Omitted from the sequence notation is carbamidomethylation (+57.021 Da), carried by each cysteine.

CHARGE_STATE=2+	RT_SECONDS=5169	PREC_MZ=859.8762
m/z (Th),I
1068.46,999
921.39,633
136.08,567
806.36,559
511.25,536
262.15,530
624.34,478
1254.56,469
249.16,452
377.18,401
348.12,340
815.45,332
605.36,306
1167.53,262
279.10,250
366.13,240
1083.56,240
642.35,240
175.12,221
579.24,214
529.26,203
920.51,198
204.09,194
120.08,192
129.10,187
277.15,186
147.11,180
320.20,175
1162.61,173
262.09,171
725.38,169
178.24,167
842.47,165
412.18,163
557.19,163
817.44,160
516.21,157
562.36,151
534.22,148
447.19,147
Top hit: YDSVSVFN[+0.9840]GAVSDDSR, confident
Mods: deamidation on N8
Calculated monoisotopic mass: 1717.7431 Da
Precursor error: -3.1 ppm
Matched intensity: 53%
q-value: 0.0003
Organism: Homo sapiens
Observed mass: 1717.738 Da
Fragment assignments:
120.08  Imm-F
136.08  Imm-Y
175.12  y1+
262.15  y2+
279.10  b2+
348.12  b3-H2O+
366.13  b3+
377.18  y3+
447.19  b4-H2O+
534.22  b5-H2O+
579.24  y5+
806.36  y8+
921.39  y9+
1068.46  y10+
1167.53  y11+
1254.56  y12+

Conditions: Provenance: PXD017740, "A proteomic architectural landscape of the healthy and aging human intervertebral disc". Sample organism: Homo sapiens. Digestion was done with trypsin. Run on Orbitrap Fusion Lumos, fragmented with HCD.